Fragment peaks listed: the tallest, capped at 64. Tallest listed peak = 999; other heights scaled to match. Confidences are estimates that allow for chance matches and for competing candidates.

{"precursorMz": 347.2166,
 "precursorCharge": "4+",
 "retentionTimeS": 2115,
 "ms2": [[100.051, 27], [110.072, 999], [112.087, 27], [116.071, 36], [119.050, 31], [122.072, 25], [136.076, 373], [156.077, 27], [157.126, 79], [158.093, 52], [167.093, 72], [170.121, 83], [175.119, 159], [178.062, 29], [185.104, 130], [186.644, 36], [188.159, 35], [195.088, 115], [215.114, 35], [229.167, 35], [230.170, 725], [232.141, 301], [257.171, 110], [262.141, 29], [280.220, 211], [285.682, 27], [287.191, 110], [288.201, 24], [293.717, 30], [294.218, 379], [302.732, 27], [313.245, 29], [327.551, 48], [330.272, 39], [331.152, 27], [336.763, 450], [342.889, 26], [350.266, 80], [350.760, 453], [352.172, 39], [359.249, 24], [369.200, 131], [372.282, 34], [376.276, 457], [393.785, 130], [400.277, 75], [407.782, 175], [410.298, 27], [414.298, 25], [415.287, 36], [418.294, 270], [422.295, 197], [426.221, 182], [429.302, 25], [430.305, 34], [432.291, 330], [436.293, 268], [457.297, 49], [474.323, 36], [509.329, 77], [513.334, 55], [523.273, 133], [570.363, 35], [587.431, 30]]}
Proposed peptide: [TMT6plex]-K[TMT6plex]IYPGHGR
Reliability: very strong
Also possible: n/a
Chemical formula: C58[13C]8H106N16[15N]2O14
Explained intensity: 57%
Backbone bonds with an ion: 7 of 7
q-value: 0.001
Taxon: Mus musculus
Specificity: one end was not made by the enzyme
Order not shown by the fragments: none
Labelled peaks: {"y1": 175.119, "y2": 232.141, "y3": 369.200, "y3++": 185.104, "y4": 426.221, "y5": 523.273, "y5++": 262.141, "b1": 587.431, "b1++": 294.218, "b2++": 350.760, "b3++": 432.291, "b5++": 509.329, "y1-NH3": 158.093, "y2-NH3": 215.114, "y3-NH3": 352.172, "int GH-CO": 167.093, "int GH": 195.088, "imm H": 110.072, "imm R-NH3": 112.087, "imm Y": 136.076, "intact tag": 230.170}

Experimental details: Taxonomy: Mus musculus. Sample details: material: bone marrow myeloid progenitor cells (Lineage- Sca1- Kit+); genotypes mixed: control (Elp3 floxed) and Elp3-deficient (Elp3 floxed vav-iCre), 3 each. The peptides result from digestion with trypsin. Acquisition instrument: Q Exactive.